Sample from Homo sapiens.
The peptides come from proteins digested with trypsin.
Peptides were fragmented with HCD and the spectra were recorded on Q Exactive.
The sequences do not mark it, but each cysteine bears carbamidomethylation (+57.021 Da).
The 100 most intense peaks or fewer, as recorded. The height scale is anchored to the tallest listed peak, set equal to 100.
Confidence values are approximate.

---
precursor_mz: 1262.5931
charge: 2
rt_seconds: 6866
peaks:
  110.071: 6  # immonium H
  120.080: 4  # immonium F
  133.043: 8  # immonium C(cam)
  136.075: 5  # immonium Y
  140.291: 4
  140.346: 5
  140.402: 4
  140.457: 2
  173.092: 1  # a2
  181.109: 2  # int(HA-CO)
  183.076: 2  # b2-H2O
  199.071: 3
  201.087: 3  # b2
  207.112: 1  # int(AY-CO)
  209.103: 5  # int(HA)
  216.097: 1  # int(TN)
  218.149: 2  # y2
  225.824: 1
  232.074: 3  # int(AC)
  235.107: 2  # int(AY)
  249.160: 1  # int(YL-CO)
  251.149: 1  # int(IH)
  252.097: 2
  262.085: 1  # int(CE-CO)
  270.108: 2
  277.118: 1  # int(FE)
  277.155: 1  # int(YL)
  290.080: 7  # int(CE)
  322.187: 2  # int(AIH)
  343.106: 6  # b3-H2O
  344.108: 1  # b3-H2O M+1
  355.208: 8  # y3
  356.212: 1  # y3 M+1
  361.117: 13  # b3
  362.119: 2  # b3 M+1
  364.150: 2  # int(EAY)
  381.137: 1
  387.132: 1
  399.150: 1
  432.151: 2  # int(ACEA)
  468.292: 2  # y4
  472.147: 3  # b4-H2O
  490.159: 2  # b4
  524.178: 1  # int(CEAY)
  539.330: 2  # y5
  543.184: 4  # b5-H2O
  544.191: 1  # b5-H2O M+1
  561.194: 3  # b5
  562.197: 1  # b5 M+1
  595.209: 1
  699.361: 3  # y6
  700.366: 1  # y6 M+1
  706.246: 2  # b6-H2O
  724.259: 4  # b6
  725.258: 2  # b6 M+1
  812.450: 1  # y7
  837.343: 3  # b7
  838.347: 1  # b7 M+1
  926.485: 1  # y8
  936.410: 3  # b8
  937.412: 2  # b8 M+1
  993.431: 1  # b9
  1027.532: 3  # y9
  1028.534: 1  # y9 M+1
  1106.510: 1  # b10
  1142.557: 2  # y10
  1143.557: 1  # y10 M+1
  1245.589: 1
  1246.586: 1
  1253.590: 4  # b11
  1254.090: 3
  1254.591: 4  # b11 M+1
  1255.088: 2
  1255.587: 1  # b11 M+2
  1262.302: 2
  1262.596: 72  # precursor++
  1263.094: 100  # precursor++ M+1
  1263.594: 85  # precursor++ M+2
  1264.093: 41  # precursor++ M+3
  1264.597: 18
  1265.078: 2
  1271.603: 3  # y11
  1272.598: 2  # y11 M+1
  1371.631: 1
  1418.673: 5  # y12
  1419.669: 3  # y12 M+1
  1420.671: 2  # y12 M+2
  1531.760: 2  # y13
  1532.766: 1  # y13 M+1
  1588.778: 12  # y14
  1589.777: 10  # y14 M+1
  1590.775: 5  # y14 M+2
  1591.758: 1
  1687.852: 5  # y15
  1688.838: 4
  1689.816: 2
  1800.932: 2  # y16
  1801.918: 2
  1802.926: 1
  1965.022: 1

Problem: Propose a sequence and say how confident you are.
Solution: EACEAYLVGLFEDTNLCAIHAK (almost certain, 99%)

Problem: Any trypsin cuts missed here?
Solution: No missed sites.